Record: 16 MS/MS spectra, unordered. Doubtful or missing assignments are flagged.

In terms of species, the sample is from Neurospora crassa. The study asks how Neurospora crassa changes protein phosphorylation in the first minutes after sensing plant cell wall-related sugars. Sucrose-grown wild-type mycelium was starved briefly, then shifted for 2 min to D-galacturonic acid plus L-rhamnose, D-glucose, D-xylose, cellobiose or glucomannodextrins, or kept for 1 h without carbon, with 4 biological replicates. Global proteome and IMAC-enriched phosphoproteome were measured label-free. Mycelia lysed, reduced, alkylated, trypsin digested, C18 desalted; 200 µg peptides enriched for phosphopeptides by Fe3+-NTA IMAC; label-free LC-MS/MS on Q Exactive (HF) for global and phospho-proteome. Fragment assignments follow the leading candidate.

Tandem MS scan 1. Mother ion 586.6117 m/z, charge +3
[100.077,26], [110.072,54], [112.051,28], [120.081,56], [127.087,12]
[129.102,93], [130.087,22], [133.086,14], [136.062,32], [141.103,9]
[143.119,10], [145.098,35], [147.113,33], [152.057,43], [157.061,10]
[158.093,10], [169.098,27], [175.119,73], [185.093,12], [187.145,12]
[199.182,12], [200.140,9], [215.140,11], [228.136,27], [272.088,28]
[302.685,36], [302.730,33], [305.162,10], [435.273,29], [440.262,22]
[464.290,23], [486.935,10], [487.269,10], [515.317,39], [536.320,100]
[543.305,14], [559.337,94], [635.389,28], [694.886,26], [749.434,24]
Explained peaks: no ion series assigned
Top hit: no peptide assigned

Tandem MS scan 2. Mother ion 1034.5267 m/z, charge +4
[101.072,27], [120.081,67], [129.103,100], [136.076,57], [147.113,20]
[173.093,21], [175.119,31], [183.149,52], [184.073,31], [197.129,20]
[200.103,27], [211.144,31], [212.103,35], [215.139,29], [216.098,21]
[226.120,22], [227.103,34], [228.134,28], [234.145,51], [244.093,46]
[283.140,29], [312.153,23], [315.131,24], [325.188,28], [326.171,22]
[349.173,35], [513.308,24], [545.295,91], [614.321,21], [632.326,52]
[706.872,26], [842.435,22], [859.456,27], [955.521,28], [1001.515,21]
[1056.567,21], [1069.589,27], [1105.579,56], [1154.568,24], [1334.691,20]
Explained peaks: no ion series assigned
Top hit: not identified

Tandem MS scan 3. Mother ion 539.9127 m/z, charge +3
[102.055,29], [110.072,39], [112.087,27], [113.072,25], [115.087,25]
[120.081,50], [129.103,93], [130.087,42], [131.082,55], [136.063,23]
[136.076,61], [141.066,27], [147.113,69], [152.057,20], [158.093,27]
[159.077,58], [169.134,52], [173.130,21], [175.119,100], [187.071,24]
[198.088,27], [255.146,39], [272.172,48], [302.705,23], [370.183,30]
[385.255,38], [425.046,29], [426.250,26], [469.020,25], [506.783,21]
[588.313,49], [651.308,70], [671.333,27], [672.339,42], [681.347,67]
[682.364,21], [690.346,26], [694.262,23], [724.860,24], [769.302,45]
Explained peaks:
  175.119 y1
  272.172 y2
  385.255 y3
  159.077 b2
  158.093 y1-NH3
  255.146 y2-NH3
  682.364 y6-H3PO4
  506.783 y9-H3PO4^2
  588.313 y10-H3PO4^2
  681.347 y12-H3PO4^2
  724.860 y13-H3PO4^2
  141.066 b2-H2O
  198.088 b3-H2O
  131.082 a2
  187.071 int GE
  102.055 Imm-E
  112.087 Imm-R-NH3
  136.076 Imm-Y
Top hit: ASGEYSRSS[Phospho]VELPR
Assignment confidence: 0.55
Other contenders: ASGEYSRS[Phospho]SVELPR (0.20); ASGEYS[Phospho]RSSVELPR (0.20)
The doubt is over which residue is modified.

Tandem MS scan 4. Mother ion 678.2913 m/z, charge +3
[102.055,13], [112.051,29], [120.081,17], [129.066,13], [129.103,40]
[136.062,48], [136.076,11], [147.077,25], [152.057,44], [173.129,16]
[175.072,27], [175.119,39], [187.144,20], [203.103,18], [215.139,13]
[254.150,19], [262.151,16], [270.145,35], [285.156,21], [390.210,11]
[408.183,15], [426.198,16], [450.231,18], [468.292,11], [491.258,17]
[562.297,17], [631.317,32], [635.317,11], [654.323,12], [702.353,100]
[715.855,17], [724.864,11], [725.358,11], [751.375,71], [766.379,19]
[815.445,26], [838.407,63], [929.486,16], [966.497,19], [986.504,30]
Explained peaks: no ion series assigned
Top hit: unidentified

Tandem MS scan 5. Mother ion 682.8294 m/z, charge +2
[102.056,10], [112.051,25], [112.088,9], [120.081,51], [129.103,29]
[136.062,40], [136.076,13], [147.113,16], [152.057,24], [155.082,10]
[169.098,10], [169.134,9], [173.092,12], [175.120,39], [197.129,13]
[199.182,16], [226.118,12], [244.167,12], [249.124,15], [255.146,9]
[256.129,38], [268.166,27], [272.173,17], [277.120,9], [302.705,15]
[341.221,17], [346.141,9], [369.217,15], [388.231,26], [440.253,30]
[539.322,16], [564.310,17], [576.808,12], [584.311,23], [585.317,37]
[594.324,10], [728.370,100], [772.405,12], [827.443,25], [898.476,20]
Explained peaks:
  175.120 y1
  388.231 y4
  728.370 y8
  827.443 y9
  898.476 y10
  173.092 b2
  155.082 b2-H2O
  256.129 b3-H3PO4
  369.217 b4-H3PO4
  440.253 b5-H3PO4
  539.322 b6-H3PO4
  226.118 int PGA
  268.166 int AVP
  112.088 Imm-R-NH3
Top hit: TAT[Phospho]LAVPGADAAAR
Assignment confidence: 0.95
Other contenders: -
Chemical formula: C54H94N17O22P

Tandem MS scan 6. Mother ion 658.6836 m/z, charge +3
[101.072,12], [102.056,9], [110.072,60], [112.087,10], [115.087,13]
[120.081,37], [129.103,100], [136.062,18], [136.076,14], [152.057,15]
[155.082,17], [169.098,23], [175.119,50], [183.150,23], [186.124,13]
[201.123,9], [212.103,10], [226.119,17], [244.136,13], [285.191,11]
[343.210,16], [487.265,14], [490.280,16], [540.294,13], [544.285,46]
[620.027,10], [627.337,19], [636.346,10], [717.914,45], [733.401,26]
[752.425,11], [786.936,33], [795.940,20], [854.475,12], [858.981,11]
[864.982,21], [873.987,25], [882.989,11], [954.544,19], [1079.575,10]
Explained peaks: no ion series assigned
Top hit: none found

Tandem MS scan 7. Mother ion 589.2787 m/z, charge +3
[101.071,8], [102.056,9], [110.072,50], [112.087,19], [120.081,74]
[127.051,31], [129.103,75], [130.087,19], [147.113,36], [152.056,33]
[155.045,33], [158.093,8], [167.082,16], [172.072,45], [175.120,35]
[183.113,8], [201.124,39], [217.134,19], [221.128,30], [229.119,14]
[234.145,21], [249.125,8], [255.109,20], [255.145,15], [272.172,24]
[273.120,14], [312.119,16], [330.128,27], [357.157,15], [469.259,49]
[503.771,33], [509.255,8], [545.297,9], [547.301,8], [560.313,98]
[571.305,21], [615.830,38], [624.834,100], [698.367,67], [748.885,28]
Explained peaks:
  175.120 y1
  272.172 y2
  547.301 y4
  469.259 y7^2
  172.072 b2
  273.120 b3
  158.093 y1-NH3
  255.145 y2-NH3
  503.771 y8-H3PO4^2
  560.313 y9-H3PO4^2
  624.834 y10-H3PO4^2
  698.367 y11-H3PO4^2
  748.885 y12-H3PO4^2
  155.045 b2-NH3
  255.109 b3-H2O
  221.128 int TF-CO
  249.125 int TF
  101.071 Imm-Q
  102.056 Imm-E
  110.072 Imm-H
  112.087 Imm-R-NH3
  120.081 Imm-F
Top hit: GNTFEIS[Phospho]PHRFQPR
Assignment confidence: 0.99
Other contenders: -
Chemical formula: C75H113N24O24P

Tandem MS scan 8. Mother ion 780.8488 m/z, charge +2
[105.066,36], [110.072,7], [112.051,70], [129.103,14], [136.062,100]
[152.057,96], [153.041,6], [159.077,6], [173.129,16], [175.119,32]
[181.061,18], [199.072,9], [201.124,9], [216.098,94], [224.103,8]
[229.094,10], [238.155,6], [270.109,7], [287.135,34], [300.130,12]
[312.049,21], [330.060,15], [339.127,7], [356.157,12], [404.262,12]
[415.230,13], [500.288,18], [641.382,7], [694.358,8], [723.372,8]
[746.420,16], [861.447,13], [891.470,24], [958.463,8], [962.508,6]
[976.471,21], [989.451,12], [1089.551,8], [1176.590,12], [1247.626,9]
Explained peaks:
  175.119 y1
  404.262 y3
  216.098 b2
  287.135 b3
  746.420 y7-H3PO4
  861.447 y8-H3PO4
  976.471 y9-H3PO4
  1089.551 y10-H3PO4
  1176.590 y11-H3PO4
  1247.626 y12-H3PO4
  199.072 b2-NH3
  270.109 b3-NH3
  356.157 b4-H2O
Top hit: SQASLDDSSS[Phospho]VTKR
Assignment confidence: 0.35
Other contenders: SQASLDDSS[Phospho]SVTKR (0.30); SQASLDDS[Phospho]SSVTKR (0.30)
The doubt is over which residue is modified.

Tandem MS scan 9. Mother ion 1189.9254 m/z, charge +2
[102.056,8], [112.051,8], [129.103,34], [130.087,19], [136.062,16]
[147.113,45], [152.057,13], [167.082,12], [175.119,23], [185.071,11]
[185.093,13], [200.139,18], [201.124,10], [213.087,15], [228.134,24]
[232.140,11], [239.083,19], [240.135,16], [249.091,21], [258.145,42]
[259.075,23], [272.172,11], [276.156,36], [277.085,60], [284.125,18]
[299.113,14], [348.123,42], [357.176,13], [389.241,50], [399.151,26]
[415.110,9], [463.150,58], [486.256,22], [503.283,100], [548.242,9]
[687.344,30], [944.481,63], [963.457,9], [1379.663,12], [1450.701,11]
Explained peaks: no ion series assigned
Top hit: unknown

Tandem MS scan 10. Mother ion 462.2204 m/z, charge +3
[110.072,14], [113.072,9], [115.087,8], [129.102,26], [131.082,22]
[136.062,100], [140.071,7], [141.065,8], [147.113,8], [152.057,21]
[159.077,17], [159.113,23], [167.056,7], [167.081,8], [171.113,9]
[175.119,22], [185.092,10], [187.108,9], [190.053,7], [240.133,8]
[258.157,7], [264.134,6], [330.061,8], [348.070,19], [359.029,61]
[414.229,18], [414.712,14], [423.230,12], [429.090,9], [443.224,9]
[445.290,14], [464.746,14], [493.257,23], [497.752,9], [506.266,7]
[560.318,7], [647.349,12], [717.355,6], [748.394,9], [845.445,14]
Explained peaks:
  147.113 y1
  445.290 y4
  560.318 y5
  647.349 y6
  748.394 y7
  845.445 y8
  423.230 y8^2
  159.077 b2
  129.102 y1-H2O
  414.229 y8-H2O^2
  414.712 y8-NH3^2
  464.746 y9-H3PO4^2
  141.065 b2-H2O
  240.133 b3-H2O
  131.082 a2
Top hit: ASVTT[Phospho]PTSDAARK
Assignment confidence: 0.95
Other contenders: -
Chemical formula: C53H94N17O24P

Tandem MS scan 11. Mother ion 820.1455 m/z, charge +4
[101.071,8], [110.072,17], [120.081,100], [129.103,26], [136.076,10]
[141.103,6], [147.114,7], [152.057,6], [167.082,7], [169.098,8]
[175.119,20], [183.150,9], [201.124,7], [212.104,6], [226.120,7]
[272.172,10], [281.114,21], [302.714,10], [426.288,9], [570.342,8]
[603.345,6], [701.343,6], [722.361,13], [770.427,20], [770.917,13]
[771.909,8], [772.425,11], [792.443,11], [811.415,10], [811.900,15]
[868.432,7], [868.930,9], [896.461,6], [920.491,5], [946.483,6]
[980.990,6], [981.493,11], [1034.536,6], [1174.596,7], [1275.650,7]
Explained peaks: no ion series assigned
Top hit: no peptide assigned

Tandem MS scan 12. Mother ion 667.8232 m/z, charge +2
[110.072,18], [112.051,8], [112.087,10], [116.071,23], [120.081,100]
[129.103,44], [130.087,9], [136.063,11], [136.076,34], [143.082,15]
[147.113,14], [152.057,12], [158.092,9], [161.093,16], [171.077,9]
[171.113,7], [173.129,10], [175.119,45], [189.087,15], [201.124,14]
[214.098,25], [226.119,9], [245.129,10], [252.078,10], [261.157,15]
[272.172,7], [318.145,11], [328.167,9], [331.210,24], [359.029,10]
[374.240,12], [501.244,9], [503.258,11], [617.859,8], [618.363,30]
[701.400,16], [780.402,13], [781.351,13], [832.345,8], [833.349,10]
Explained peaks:
  147.113 y1
  261.157 y2
  374.240 y3
  618.363 y5
  189.087 b2
  129.103 y1-H2O
  130.087 y1-NH3
  701.400 y6-H3PO4
  171.077 b2-H2O
  318.145 b3-H2O
  161.093 a2
  120.081 Imm-F
Top hit: STFSIT[Phospho]PFLNK
Assignment confidence: 0.90
Other contenders: STFS[Phospho]ITPFLNK (0.05)
The doubt is over which residue is modified.
Chemical formula: C59H92N13O20P

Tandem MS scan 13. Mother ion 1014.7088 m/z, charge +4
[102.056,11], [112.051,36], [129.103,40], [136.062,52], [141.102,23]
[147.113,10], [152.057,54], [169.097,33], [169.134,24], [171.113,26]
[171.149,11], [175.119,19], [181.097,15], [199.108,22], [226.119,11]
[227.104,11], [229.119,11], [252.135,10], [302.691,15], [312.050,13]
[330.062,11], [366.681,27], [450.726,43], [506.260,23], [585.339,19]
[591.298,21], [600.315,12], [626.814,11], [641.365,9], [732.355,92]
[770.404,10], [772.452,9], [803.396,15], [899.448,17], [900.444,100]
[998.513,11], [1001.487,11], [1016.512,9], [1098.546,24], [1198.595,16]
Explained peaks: no ion series assigned
Top hit: unknown

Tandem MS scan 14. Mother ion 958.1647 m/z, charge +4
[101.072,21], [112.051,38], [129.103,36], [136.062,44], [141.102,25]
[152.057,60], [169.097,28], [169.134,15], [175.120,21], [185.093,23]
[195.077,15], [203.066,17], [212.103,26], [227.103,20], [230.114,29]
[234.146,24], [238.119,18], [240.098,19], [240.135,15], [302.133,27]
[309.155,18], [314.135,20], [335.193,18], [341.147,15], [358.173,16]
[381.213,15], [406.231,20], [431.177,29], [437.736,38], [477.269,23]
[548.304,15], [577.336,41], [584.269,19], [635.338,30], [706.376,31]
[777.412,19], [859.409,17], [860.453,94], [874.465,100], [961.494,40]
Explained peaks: no ion series assigned
Top hit: unknown

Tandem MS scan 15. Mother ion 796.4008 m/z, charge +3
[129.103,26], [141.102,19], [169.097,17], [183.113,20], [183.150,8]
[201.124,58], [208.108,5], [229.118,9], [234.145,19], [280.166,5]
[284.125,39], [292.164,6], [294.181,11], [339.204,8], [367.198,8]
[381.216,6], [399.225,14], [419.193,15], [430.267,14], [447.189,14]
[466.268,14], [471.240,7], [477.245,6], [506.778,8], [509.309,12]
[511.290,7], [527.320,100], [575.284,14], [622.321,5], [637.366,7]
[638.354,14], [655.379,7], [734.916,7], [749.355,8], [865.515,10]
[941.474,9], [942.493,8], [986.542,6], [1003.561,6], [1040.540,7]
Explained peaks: no ion series assigned
Top hit: unknown

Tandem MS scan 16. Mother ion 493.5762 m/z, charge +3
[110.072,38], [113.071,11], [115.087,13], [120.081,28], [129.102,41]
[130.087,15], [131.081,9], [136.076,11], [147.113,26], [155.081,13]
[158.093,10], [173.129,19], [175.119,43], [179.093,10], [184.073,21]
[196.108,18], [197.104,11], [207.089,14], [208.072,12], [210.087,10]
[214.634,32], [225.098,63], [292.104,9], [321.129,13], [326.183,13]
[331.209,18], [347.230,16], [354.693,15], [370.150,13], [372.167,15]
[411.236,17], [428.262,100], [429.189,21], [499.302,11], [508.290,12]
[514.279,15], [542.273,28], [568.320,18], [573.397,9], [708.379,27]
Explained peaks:
  175.119 y1
  331.209 y3
  428.262 y4
  214.634 y4^2
  499.302 y5
  225.098 b2
  372.167 b3
  429.189 b4
  542.273 b5
  158.093 y1-NH3
  411.236 y4-NH3
  568.320 y6-H3PO4
  207.089 b2-H2O
  197.104 a2
  514.279 a5
  155.081 int PG
  110.072 Imm-H
  120.081 Imm-F
Top hit: SHFGLLGTS[Phospho]APGVR
Assignment confidence: 0.85
Other contenders: SHFGLLGT[Phospho]SAPGVR (0.15)
The doubt is over which residue is modified.
Chemical formula: C62H100N19O21P